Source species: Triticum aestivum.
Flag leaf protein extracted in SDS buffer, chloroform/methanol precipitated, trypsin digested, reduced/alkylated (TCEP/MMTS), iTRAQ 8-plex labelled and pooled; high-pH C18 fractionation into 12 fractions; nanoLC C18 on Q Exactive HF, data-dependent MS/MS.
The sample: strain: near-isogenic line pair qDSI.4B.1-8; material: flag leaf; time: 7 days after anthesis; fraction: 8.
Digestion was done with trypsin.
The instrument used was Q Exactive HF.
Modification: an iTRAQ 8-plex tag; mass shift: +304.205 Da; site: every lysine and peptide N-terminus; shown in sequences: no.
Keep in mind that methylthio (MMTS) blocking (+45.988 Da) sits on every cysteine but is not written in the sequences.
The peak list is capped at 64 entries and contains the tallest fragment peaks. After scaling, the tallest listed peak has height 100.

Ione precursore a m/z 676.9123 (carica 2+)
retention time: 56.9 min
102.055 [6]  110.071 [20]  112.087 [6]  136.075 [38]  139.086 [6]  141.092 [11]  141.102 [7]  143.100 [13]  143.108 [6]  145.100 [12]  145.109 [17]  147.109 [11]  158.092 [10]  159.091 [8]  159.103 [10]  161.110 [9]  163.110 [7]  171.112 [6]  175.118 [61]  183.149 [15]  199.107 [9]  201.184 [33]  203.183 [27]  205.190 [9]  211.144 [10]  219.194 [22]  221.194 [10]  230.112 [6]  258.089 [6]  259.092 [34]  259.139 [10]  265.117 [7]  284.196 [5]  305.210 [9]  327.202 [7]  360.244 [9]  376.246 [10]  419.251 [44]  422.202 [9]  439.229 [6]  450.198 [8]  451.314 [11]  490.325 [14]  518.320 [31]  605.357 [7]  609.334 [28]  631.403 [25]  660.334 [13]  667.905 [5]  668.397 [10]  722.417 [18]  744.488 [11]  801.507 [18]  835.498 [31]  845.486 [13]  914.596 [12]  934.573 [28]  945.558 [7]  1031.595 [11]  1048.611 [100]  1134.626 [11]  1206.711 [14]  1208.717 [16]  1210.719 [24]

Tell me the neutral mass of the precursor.
1351.810 Da, where the mass equals 2 times (m/z − 1.00728).

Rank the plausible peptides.
NVLIGLYTR
Confidence: 99%
Next best: none close

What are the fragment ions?
112.087 [imm. R-NH3], 136.075 [imm. Y], 158.092 [y1-NH3], 175.118 [y1], 259.139 [y2-NH3], 284.196 [internal LIG], 305.210 [tag ion], 419.251 [b1], 422.202 [y3-NH3], 439.229 [y3], 490.325 [a2], 518.320 [b2], 609.334 [y5], 631.403 [b3], 667.905 [parent-H2O++], 668.397 [parent-NH3++], 722.417 [y6], 744.488 [b4], 801.507 [b5], 835.498 [y7], 914.596 [b6], 934.573 [y8]

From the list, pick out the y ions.
y1, y3, y5, y6, y7 and y8.

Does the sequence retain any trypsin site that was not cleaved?
Missed sites: 0.